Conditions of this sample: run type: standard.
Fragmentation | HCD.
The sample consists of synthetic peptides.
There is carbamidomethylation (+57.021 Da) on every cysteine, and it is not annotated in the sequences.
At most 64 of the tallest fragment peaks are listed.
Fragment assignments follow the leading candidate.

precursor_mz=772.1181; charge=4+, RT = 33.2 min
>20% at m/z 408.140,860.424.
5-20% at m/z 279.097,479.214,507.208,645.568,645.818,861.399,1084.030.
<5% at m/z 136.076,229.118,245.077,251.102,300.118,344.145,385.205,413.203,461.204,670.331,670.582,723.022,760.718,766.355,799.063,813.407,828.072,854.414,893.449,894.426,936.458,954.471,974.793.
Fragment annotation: 954.471: y8, 1084.030: y18++, 723.022: y18+++, 760.718: y19+++, 799.063: y20+++, 828.072: y21+++, 860.424: y22+++, 893.449: y23+++, 670.331: y23++++, 936.458: y24+++, 974.793: y25+++, 279.097: b2, 408.140: b3, 507.208: b4, 251.102: a2, 479.214: a4, 229.118: int(EV), 245.077: int(DE), 300.118: int(PSD), 344.145: int(DEV), 413.203: int(EVPS), 136.076: Imm-Y, 670.582: y23++++ M+1
Top hit: YDEVPSDLPYQDTTIRTHPTLHDSER
Confidence: very likely, 90%
PTMs: none; Theoretical neutral mass: 3084.4425 Da; Error: +0.3 ppm; Matched intensity: 84%; Backbone bonds with an ion: 9 of 25; Observed mass: 3084.443 Da; Residues the ladder does not order: P9-H18, P19-R26